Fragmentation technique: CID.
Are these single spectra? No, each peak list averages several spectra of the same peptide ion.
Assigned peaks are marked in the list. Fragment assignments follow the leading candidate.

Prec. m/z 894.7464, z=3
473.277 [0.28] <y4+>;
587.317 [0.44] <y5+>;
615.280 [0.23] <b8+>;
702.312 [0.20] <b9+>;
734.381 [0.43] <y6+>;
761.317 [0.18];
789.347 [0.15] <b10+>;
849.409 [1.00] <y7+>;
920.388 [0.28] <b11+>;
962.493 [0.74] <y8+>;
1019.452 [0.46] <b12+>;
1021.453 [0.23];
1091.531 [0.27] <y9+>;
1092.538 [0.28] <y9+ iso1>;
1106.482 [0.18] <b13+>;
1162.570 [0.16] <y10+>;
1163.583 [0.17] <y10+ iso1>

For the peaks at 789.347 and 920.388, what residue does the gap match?
The residue mass of methionine (M) is 131.040, which matches the gap of 131.041.

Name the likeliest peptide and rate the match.
1. IGMGGGAASSMVSGQNDAELDFNAVQR (prob. 99%)